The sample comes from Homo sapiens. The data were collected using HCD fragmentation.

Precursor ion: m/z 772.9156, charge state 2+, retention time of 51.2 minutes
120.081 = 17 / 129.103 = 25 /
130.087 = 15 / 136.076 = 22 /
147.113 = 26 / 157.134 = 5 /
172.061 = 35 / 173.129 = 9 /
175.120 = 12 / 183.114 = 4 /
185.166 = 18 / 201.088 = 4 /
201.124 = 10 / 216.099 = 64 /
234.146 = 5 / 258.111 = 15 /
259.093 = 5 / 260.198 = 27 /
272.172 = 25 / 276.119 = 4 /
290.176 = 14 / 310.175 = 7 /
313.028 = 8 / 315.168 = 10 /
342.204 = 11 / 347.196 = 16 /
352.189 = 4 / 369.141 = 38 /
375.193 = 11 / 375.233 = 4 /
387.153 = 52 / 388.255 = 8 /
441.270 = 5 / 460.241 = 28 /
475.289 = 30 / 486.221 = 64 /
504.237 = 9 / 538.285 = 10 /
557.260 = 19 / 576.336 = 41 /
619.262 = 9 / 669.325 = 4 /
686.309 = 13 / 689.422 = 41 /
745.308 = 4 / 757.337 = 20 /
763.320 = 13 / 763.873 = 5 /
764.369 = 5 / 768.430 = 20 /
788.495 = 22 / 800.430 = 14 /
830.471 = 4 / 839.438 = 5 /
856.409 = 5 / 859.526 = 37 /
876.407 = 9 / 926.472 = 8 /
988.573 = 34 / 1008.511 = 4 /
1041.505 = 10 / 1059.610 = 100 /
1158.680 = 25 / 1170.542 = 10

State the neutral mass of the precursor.
In daltons, 1543.817, from (m/z − 1.00728) × 2.

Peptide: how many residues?
Residue count: 14.

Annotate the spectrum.
ion	m/z
y1 +K	147.11
y2 +L	260.20
y3 +Q	388.26
y4 +S	475.29
y5 +T	576.34
y6 +L	689.42
y7 +V	788.50
y8 +A	859.53
y9 +E	988.57
y10 +A	1059.61
y11 +V	1158.68
b5	557.26
b6 +E	686.31
b7 +A	757.34
b8 +V	856.41
y1-H2O	129.10
y1-NH3	130.09
internal AE	201.09
internal SQ	216.10
internal SQV	315.17

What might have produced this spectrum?
(+43.01)-QSQVAEAVLTSQLK (prob. 0.90)